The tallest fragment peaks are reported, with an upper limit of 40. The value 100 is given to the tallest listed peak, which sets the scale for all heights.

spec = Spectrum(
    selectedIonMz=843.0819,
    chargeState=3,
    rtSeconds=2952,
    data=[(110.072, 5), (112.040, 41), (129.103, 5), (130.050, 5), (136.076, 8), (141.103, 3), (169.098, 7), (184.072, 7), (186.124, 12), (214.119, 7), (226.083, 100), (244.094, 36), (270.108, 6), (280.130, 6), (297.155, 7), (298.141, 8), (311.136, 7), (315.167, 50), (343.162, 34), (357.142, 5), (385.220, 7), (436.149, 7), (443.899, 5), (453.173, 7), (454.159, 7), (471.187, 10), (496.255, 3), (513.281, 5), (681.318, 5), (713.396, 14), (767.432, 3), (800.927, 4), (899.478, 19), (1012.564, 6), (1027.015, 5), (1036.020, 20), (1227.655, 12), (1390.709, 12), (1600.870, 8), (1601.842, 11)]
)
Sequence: [Acetyl]-SNVNPGDSNPIYSQIWSIQHTK
Match probability: 0.99
Calculated monoisotopic mass: 2526.2139 Da | Mass error: +3.9 ppm | Matched intensity: 76% | Cleavages seen: 12 of 21 | Protein: Fc receptor-like protein 3 (FCRL3, Q96P31) | Position in protein: 651-672
Fragment matches: 385.220 [y3], 513.281 [y4], 713.396 [y6], 899.478 [y7], 1012.564 [y8], 1227.655 [y10], 1390.709 [y11], 1600.870 [y13], 800.927 [y13²⁺], 1036.020 [y18²⁺], 130.050 [b1], 244.094 [b2], 343.162 [b3], 129.103 [y1-H2O], 496.255 [y4-NH3], 1027.015 [y18-H2O²⁺], 226.083 [b2-H2O], 315.167 [a3], 186.124 [internal NV-CO], 214.119 [internal NV], 270.108 [internal PGD], 357.142 [internal PGDS], 471.187 [internal PGDSN], 110.072 [imm H], 136.076 [imm Y]

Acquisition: Sample from Homo sapiens. The peptide ions were fragmented by HCD.